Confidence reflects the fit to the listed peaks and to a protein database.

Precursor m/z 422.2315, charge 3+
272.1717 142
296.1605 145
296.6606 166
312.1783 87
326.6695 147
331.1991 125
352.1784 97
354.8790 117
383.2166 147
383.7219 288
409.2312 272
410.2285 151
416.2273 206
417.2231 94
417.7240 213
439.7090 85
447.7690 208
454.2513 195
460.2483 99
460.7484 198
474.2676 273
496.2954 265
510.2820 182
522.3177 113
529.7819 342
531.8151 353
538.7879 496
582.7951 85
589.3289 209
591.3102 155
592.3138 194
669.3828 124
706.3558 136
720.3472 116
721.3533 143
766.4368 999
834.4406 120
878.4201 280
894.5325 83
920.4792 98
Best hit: SDAPKPFLHRP (0.99)
Chemical formula: C58H89N17O15
Monoisotopic mass: 1263.6724 Da
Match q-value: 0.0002
From protein: Uncharacterized protein (MXAN_0810, Q1DE50)
Location: 2-12
Protein's organism: Myxococcus xanthus
Peptide ends: one end was not made by the enzyme
Stretches of unproven order: R10-P11
Ions assigned:
272.1717	y2
331.1991	y8 3+
354.8790	y9 3+
383.7219	y6 2+
409.2312	y3
416.2273	precursor-H2O 3+
447.7690	y7 2+
496.2954	y8 2+
522.3177	y4
531.8151	y9 2+
589.3289	y10 2+
669.3828	y5
766.4368	y6
894.5325	y7

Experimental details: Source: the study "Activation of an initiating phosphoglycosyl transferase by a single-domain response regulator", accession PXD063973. The specimen is from Myxococcus xanthus DK 1622. Experimental condition: strain: DK1622 background; material: cells. The protein sample was treated with trypsin for digestion. Setup: Orbitrap Exploris 480, HCD.